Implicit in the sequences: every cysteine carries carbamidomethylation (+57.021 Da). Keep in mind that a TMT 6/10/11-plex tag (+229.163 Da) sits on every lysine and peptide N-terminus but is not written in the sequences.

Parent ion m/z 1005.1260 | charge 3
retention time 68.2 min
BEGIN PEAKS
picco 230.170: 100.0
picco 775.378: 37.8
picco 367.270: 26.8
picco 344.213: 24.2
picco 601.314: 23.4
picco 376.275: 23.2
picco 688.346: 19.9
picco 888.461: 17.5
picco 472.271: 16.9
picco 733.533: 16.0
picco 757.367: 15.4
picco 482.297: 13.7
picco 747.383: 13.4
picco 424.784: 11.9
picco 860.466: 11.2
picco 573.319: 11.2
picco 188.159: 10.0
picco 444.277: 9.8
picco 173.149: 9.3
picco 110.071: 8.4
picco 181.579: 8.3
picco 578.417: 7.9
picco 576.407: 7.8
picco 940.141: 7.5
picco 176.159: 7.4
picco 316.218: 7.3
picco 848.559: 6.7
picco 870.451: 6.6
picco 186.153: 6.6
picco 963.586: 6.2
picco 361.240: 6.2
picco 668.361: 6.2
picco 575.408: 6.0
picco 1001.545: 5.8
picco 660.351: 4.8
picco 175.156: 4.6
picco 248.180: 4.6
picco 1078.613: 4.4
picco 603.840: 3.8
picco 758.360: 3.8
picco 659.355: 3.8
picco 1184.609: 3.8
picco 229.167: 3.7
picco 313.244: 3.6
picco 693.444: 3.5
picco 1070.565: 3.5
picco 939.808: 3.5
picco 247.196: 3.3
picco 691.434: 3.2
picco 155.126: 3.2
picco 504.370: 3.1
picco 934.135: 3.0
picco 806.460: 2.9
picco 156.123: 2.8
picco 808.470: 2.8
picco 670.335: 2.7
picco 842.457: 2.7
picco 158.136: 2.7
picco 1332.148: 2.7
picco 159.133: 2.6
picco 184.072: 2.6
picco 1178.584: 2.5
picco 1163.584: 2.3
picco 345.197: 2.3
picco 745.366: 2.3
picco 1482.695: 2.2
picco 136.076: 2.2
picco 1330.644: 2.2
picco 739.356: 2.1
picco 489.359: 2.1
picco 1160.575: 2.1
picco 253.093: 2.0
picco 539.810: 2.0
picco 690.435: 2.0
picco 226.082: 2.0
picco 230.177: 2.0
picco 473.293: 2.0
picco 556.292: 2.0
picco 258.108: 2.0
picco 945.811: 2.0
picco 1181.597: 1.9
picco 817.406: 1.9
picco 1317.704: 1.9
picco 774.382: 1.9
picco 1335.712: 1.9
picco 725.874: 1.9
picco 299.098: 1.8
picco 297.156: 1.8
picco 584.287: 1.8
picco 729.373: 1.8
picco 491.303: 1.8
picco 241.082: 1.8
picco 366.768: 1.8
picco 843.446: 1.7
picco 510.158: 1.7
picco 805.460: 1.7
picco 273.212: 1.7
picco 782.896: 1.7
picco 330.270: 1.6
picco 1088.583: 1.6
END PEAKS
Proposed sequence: NQESSILS[+79.9663]NS[+79.9663]NDEQDDDKK (confidence 0.99)
Modifications: phosphorylation on S8 and phosphorylation on S10
Chemical formula: C108[13C]12H198N29[15N]3O53P2
Calculated monoisotopic mass: 3012.3571 Da
Precursor mass error: -0.3 ppm
Explained intensity: 70%
Taxon: Plasmodium falciparum
Measured neutral mass: 3012.356 Da
Peak labels: 230.170: intact tag, 258.108: int QE, 316.218: a1, 344.213: b1, 367.270: y2^2+, 376.275: y1, 424.784: y3^2+, 444.277: a2, 472.271: b2, 473.293: y4-H2O^2+, 482.297: y4^2+, 539.810: y5^2+, 573.319: a3, 584.287: b3-NH3, 601.314: b3, 603.840: y6^2+, 659.355: y7-H2O^2+, 660.351: a4, 668.361: y7^2+, 670.335: b4-H2O, 688.346: b4, 725.874: y8^2+, 733.533: y2, 747.383: a5, 757.367: b5-H2O, 774.382: y9-NH3^2+, 775.378: b5, 782.896: y9^2+, 817.406: y10-H3PO4^2+, 848.559: y3, 860.466: a6, 870.451: b6-H2O, 888.461: b6, 963.586: y4, 1001.545: b7, 1070.565: b8-H3PO4, 1078.613: y5, 1184.609: b9-H3PO4, 1317.704: y7-H2O, 1335.712: y7

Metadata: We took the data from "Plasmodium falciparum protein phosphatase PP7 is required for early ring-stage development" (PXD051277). The sample originates from Plasmodium falciparum 3D7. Sample details: strain: 3D7 DiCre PP7-HA:loxP; material: schizonts (saponin-lysed parasite pellet); medium: RPMI 1640 with Albumax II in human erythrocytes; extract: SMOAC phosphopeptide enrichment, basic reversed-phase fractionation; tmt channels: vehicle (DMSO) vs rapamycin-induced PP7 disruption, 5 each; fraction: fraction 4. The protease used was trypsin. Recorded with HCD fragmentation (instrument: Orbitrap Eclipse).